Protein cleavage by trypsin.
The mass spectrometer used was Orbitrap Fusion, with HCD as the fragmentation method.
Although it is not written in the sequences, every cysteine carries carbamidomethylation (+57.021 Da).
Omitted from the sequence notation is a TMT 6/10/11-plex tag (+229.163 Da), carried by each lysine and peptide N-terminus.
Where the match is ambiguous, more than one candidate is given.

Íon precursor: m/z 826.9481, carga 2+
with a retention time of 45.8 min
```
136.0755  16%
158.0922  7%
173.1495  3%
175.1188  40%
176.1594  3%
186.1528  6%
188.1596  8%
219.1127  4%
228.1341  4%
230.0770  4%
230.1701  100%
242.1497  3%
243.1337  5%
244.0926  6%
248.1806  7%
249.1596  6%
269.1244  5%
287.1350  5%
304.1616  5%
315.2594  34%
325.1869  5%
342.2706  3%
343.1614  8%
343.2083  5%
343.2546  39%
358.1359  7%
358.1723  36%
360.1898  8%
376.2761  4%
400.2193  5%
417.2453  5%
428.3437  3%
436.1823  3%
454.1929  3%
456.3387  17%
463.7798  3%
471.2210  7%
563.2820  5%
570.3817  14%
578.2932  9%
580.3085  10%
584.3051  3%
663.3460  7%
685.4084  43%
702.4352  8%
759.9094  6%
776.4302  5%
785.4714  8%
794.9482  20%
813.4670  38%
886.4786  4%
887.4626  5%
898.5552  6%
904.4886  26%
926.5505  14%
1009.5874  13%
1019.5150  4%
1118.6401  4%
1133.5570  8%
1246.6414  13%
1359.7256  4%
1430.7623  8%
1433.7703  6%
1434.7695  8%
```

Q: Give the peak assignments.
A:
ion	m/z
y1 +R	175.1188
y2 +E	304.1616
y3 +L	417.2453
y4 +Y	580.3085
b1 +I	343.2546
b2 +L	456.3387
b3 +N	570.3817
b4 +D	685.4084
b5 +Q	813.4670
b6 +L	926.5505
y1-NH3	158.0922
y2-NH3	287.1350
y3-NH3	400.2193
y4-NH3	563.2820
y5-CH4SO	663.3460
y6-CH4SO	776.4302
y7-CH4SO	904.4886
y8-CH4SO	1019.5150
y9-CH4SO	1133.5570
y10-CH4SO	1246.6414
b7-CH4SO	1009.5874
a1	315.2594
a2	428.3437
a5	785.4714
a6	898.5552
prec-CH4SO^2+	794.9482
internal-LN	228.1341
internal-ND	230.0770
internal-QL	242.1497
internal-LE	243.1337
internal-DQ	244.0926
internal-LND	343.1614
internal-NDQ	358.1359
internal-LNDQ	471.2210
immonium Y	136.0755
whole tag	230.1701

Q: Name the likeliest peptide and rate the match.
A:
  ILNDQLM[+15.9949]YLER - very high, 99%

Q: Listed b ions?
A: b1, b2, b3, b4, b5 and b6.

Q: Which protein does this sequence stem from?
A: Glutamate carboxypeptidase 2 (Folh1, P70627), residues 665 to 675.

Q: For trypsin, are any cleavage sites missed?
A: No missed cleavages.